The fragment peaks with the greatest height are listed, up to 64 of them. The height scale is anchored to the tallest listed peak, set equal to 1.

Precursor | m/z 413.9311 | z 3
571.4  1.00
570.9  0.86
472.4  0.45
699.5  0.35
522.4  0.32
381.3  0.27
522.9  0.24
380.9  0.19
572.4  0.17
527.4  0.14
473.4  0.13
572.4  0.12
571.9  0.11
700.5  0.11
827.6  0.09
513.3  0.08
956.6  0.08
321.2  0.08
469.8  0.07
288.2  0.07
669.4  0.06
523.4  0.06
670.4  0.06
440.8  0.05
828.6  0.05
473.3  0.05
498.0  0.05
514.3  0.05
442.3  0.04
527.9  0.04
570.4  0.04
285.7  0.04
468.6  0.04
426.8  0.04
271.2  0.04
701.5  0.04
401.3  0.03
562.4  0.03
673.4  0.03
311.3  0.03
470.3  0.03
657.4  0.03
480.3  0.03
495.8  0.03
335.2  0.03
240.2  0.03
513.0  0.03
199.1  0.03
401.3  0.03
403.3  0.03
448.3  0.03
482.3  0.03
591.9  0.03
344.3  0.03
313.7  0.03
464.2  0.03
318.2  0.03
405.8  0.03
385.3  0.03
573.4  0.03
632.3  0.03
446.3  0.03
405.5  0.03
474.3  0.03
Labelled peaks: y2 +IR at 288.2 | y3 +I at 401.3 | y4 +A at 472.4 | y5 +V at 571.4 | y6 +K at 699.5 | y7 +K at 827.6 | y8 +E at 956.6 | y9^2 +S at 522.4 | y10^2 +P at 570.9 | y10^3 at 381.3 | b6 at 669.4 | b6^2 at 335.2 | y9-18^2 or a5 at 513.3 | y4+i at 473.3 | y6+i at 700.5 | y7+i at 828.6
Top candidate: VPSEKKVAIIR
Probability correct: 0.99
Modifications: none
Precursor error: +0.3 ppm
Species: Homo sapiens
Precursor neutral mass: 1238.771 Da
Residues the ladder does not order: I10-R11

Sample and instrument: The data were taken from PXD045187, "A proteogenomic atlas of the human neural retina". The specimen is from Homo sapiens. Sample details: material: neural retina; clinical group: healthy (no visual impairment). The proteins underwent chymotrypsin digestion. Measurements were performed with timsTOF Pro 2 as the instrument. Fragment m/z values are accurate only to about 0.5.